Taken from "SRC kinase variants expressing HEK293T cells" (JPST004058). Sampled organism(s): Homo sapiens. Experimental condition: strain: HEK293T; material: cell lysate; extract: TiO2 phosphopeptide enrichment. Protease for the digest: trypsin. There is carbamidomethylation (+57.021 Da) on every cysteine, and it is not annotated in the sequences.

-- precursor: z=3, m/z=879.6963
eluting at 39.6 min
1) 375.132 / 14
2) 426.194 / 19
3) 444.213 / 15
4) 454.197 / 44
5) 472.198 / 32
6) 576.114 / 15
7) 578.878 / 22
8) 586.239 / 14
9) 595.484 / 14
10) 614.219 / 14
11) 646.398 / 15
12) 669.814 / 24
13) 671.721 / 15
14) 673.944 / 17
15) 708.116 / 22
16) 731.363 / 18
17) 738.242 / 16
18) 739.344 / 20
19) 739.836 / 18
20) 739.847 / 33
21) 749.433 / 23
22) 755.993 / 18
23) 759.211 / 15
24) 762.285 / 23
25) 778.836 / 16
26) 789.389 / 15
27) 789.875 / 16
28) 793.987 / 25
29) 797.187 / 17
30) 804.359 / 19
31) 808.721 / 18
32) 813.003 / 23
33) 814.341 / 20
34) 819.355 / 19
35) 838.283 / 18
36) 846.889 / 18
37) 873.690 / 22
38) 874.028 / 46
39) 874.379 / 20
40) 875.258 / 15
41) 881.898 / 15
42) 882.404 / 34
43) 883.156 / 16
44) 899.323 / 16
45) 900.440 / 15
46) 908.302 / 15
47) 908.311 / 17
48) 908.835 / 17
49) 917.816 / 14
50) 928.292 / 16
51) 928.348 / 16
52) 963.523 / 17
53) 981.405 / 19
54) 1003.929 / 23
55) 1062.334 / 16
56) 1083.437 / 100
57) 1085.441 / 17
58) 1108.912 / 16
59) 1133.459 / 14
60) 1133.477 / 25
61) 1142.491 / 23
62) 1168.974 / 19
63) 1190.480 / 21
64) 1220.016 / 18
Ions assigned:
mz,ion
375.132,internal DVC
454.197,b5-H2O
472.198,b5
614.219,b6-H2O
739.344,y12^2+
739.847,y12^2+ iso1
793.987,y19^3+
813.003,y20^3+
873.690,p-H2O^3+
874.028,p-NH3^3+
875.258,b7
881.898,y15^2+
908.302,b15-NH3^2+
928.292,b8-H2O
963.523,y9
1083.437,y17^2+
1108.912,b19^2+
1190.480,y19^2+
Call: EAGDVCY(+79.97)ADVY(+79.97)RDGTGVVEFVR (prob. 90%)
Mods: phosphorylation on Y7 and phosphorylation on Y11; Molecular formula: C107H163N29O43P2S; Theoretical neutral mass: 2636.0656 Da; Precursor mass error: +0.6 ppm; Intensity explained: 37%; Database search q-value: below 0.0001; Organism: Homo sapiens; Stretches of unproven order: E1-A2, D4-V5, C6-Y7, A8-V10, Y11-D13, G14-E19, F20-R22